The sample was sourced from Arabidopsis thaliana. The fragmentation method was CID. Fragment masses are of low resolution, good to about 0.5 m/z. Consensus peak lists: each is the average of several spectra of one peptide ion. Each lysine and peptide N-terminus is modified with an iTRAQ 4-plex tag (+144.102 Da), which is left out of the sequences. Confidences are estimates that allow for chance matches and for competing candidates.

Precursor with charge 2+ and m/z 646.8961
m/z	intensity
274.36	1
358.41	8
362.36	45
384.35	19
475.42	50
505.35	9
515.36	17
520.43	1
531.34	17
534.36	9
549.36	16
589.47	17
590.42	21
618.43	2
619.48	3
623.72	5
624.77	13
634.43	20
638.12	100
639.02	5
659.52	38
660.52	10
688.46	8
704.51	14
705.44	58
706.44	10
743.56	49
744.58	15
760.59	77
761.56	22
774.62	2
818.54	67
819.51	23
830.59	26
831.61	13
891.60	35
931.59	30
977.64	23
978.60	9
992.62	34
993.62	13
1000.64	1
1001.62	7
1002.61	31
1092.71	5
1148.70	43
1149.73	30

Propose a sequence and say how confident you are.
GVTMTALLAK
Confidence: 0.99

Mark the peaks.
y2 = 362.36, y3 = 475.42, y5 = 659.52, y6 = 760.59, y7 = 891.60, y8 = 992.62, b5 = 634.43, b6 = 705.44, b7 = 818.54, b8 = 931.59, b9 = 1002.61, y6-NH3 = 743.56, b3-H2O = 384.35, b4-H2O = 515.36, b6-NH3 = 688.46, a4 = 505.35, parent-H2O²⁺ = 638.12, y5 isotope = 660.52, b6 isotope = 706.44, y6-NH3 isotope = 744.58, y6 isotope = 761.56, b7 isotope = 819.51, y8 isotope = 993.62

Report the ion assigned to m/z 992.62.
m/z 992.62 is y8: the last 8 residues (TMTALLAK), charge 1+.

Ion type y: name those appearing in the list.
y2, y3, y5, y6, y7 and y8.